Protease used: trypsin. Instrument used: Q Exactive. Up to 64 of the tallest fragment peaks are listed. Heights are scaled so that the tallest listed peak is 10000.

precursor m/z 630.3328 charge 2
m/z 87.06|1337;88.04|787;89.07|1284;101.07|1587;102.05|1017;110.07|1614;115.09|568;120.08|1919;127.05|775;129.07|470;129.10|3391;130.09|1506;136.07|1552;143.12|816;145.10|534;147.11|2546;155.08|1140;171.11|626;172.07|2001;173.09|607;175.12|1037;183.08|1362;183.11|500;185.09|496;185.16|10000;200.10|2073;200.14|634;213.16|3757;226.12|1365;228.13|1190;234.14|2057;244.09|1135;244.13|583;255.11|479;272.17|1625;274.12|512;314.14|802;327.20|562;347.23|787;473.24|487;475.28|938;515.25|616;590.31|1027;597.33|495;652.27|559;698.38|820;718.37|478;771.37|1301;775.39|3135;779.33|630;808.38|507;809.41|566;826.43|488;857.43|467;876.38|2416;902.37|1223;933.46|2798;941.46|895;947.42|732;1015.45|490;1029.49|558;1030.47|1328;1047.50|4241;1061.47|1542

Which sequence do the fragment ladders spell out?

The precursor appears at m/z 630.3328 with charge 2+; its neutral mass is 1258.651 Da.

Take water plus a proton (19.018) as the start and read the y series from the C-terminus:
y1 147.11: +128.09 = K
y2 234.14: +87.03 = S
y3 347.23: +113.09 = L/I
y4 475.28: +128.05 = Q
y5 590.31: +115.03 = D
y6 718.37: +128.06 = Q
y7 775.39: +57.02 = G
y9 933.46: +158.07 = a mass that would fit A + S, or G + T
y10 1047.50: +114.04 = N
End of the y ladder to MH+: 212.16 = a mass that would fit L/I + V

b series, reading in from the N-terminus, initial value a proton (1.007):
b2 213.16: +212.15 = a mass that would fit L/I + V
b3 327.20: +114.04 = N

What the steps support is [212.15 Da]N[158.07 Da]GQDQLSK; they leave the rest open. Leu and Ile weigh the same, so both are written L.

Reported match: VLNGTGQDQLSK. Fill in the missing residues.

212.15 = VL (calculated 212.152)
158.07 = GT (calculated 158.069)
Total: 1258.652 Da calculated, 1258.651 Da from the precursor.

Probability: 99%
Assignments:
| m/z | ion |
|---|---|
| 87.06 | imm. N |
| 88.04 | imm. D |
| 101.07 | imm. Q |
| 129.10 | y1-H2O |
| 130.09 | y1-NH3 |
| 147.11 | y1 |
| 172.07 | internal NG |
| 185.16 | a2 |
| 200.14 | internal LN-CO |
| 213.16 | b2 |
| 228.13 | internal LN |
| 234.14 | y2 |
| 244.09 | internal QD |
| 327.20 | b3 |
| 347.23 | y3 |
| 475.28 | y4 |
| 515.25 | y10-H2O(2+) |
| 590.31 | y5 |
| 718.37 | y6 |
| 775.39 | y7 |
| 933.46 | y9 |
| 1029.49 | y10-H2O |
| 1030.47 | y10-NH3 |
| 1047.50 | y10 |